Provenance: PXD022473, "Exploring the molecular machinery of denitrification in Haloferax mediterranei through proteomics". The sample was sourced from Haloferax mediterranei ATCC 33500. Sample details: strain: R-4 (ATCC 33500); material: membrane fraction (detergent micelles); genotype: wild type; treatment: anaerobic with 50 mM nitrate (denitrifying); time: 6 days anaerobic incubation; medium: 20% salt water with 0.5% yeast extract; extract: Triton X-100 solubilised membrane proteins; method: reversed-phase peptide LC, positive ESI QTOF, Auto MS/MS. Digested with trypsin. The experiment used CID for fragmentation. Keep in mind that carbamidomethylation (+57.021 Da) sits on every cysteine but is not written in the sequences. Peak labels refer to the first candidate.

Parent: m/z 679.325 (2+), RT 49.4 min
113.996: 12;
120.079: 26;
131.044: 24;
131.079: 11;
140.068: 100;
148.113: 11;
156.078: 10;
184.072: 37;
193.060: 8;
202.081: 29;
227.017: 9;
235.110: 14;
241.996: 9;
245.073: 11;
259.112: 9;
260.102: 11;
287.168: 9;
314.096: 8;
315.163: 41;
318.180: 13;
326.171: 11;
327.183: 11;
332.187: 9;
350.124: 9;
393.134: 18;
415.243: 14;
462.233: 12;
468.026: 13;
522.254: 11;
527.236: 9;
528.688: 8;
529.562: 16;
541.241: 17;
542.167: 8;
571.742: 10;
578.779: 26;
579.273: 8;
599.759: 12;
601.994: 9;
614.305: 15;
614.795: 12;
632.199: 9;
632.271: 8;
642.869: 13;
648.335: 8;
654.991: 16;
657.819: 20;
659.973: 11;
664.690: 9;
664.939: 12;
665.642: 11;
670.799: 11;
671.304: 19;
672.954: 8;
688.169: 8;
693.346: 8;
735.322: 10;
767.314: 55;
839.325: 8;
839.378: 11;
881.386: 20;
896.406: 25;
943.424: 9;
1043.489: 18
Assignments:
120.079 → F immonium
131.044 → b1
184.072 → b2-H2O
202.081 → b2
287.168 → a3
315.163 → b3
318.180 → LFG internal
462.233 → b4
578.779 → y9²⁺
614.305 → y10²⁺
670.799 → precursor-NH3²⁺
839.378 → y6
896.406 → y7
1043.489 → y8
Peptide call: [Carbamyl]-SALFGDEEYRK
Match probability: 90%
PTMs: carbamylation on the N-terminus; Elemental formula: C59H88N16O21; Intensity explained: 30%; Bond coverage: 5 of 10; Protein match: A-type ATP synthase subunit C (atpC, I3R1C9); Order not shown by the fragments: D6-K11